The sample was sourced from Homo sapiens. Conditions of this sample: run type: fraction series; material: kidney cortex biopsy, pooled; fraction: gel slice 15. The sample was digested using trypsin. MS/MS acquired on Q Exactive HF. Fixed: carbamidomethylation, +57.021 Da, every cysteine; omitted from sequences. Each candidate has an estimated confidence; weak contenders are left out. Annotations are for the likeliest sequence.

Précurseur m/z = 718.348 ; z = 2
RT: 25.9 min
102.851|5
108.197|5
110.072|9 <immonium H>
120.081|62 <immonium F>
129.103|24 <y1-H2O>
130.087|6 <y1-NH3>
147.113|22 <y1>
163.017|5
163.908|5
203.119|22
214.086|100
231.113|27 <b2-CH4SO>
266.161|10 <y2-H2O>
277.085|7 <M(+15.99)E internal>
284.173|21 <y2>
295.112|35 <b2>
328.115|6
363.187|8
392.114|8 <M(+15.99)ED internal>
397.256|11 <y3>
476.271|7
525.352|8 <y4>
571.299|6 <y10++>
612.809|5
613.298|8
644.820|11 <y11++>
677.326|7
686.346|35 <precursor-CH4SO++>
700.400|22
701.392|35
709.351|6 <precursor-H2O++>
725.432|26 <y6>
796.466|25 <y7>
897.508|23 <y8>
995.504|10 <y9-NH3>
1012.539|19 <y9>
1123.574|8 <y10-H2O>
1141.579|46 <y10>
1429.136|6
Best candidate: FM(+15.99)EDTAAEKLHK - 99%
Modified residues: oxidation on M2
Calculated monoisotopic mass: 1434.6813 Da
Matched intensity: 65%
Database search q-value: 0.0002
Source protein: Aminoacylase-1 (ACY1, Q03154)
Residues: 210-221
Protein's organism: Homo sapiens
Observed mass: 1434.681 Da
Order taken from the database: A7-E8